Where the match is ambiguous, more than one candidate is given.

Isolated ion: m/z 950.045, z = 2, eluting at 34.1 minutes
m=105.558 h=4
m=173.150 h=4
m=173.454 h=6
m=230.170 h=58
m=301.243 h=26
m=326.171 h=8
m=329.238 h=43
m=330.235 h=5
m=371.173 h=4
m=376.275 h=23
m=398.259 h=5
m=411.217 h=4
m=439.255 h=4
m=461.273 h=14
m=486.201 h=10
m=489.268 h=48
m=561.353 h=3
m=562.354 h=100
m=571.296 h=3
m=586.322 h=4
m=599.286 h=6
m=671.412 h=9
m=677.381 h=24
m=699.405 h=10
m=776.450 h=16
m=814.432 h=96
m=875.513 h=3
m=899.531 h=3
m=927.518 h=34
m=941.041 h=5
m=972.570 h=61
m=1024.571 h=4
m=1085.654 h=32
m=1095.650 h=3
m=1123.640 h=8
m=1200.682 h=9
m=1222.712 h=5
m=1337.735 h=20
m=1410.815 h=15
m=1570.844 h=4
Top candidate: [TMT6plex]-VC[Carbamidomethyl]PIDLPVVDWK[TMT6plex] (confidence 0.99)
Calculated monoisotopic mass: 1898.0741 Da
Source protein: NAD(P)H-quinone oxidoreductase subunit I, chloroplastic (ndhI, P56755)
Location: 73-84
Labelled peaks: 230.170 [whole tag] | 301.243 [a1] | 326.171 [internal-PID] | 329.238 [b1] | 371.173 [internal-C[Carbamidomethyl]PI] | 376.275 [y1] | 439.255 [internal-PIDL] | 461.273 [a2] | 486.201 [internal-C[Carbamidomethyl]PID] | 489.268 [b2] | 562.354 [y2] | 586.322 [b3] | 671.412 [a4] | 677.381 [y3] | 699.405 [b4] | 776.450 [y4] | 814.432 [b5] | 875.513 [y5] | 927.518 [b6] | 941.041 [p-H2O 2+] | 972.570 [y6] | 1024.571 [b7] | 1085.654 [y7] | 1123.640 [b8] | 1200.682 [y8] | 1222.712 [b9] | 1337.735 [b10] | 1410.815 [y10] | 1570.844 [y11]

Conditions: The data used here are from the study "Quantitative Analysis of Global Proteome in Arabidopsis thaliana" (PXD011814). Biological source: Arabidopsis thaliana. Recorded for this sample: material: seedling. The enzyme used for digestion was trypsin. Fragmentation was carried out by HCD, with Q Exactive as the instrument.